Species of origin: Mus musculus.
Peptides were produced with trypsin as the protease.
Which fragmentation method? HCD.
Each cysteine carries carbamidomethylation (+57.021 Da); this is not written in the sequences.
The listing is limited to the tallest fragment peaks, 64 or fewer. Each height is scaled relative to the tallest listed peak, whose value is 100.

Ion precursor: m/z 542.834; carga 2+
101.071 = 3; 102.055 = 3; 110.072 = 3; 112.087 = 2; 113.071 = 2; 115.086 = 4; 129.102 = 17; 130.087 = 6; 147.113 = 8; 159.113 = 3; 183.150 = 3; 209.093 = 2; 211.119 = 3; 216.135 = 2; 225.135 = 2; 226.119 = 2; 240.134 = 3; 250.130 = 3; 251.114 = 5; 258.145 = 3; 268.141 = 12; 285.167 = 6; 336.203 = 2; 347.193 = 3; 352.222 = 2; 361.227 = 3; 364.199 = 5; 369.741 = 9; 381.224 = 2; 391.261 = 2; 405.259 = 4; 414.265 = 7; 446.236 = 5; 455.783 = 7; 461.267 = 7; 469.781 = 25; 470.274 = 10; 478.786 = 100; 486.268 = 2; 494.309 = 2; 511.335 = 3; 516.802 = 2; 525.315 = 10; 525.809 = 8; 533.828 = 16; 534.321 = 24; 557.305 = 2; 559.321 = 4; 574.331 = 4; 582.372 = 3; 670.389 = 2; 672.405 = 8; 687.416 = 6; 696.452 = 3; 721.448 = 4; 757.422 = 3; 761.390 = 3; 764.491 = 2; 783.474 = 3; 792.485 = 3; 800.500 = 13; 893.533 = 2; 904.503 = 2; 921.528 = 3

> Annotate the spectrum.
101.07	a1
102.06	immonium E
112.09	immonium R-NH3
129.10	y1-H2O
130.09	y1-NH3
147.11	y1
258.15	y2-H2O
268.14	b2-NH3
285.17	b2
347.19	y3
361.23	b6-NH3++
369.74	b6++
381.22	b3-NH3
405.26	b7++
461.27	b8-NH3++
469.78	b8++
486.27	y4-NH3
494.31	b4-NH3
511.34	b4
533.83	parent-H2O++
534.32	parent-NH3++
557.31	y5-NH3
574.33	y5
582.37	b5
670.39	y6-NH3
687.42	y6
721.45	b6-NH3
783.47	y7-NH3
792.49	b7-NH3
800.50	y7
921.53	b8-NH3

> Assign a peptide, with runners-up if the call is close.
QRLLARAEK - 99%

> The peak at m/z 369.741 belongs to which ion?
m/z: 369.741 | Ion: b6++ | Description: the first 6 residues (QRLLAR), charge 2+

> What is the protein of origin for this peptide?
Large ribosomal subunit protein eL8 (Rpl7a, P12970), residues 112 to 120.

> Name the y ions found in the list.
y1, y3, y5, y6 and y7.